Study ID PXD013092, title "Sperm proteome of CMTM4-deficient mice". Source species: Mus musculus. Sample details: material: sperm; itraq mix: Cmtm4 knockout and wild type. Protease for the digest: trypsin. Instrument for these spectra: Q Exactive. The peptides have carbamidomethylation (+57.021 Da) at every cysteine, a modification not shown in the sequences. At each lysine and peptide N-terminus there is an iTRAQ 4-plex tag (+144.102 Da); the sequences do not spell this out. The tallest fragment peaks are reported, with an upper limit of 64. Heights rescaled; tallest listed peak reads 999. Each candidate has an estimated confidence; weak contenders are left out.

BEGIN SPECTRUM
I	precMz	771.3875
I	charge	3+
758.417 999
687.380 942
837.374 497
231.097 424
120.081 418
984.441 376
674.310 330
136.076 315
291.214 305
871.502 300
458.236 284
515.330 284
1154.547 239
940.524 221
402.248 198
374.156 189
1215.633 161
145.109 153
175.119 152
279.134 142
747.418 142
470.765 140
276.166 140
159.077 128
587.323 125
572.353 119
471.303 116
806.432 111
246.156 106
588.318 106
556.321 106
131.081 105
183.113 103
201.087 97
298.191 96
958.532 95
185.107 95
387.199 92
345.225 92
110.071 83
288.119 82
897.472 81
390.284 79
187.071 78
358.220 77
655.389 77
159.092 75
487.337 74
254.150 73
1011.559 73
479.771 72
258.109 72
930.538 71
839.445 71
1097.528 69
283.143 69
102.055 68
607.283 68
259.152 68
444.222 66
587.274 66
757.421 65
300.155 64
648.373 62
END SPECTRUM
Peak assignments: 231.097 y2 | 387.199 y3 | 458.236 y4 | 587.274 y5 | 674.310 y6 | 837.374 y7 | 984.441 y8 | 1097.528 y9 | 1154.547 y10 | 246.156 b1 | 345.225 b2 | 402.248 b3 | 515.330 b4 | 572.353 b5 | 687.380 b6 | 758.417 b7 | 871.502 b8 | 958.532 b9 | 1215.633 b12 | 940.524 b9-H2O | 1011.559 b10-H2O | 487.337 a4 | 930.538 a9 | 131.081 internal SA-CO | 159.077 internal SA | 187.071 internal DA | 201.087 internal AE | 258.109 internal AEG | 288.119 internal SAE | 300.155 internal DAI | 444.222 internal SEAR | 102.055 E immonium | 120.081 F immonium | 136.076 Y immonium | 145.109 intact tag
Top candidate: TVGLGDAISAEGLFYSEARPD (prob. 0.99)
Modified residues: only the fixed ones
Chemical formula: C99[13C]3H158N25[15N]O35
Backbone bonds with an ion: 18 of 20
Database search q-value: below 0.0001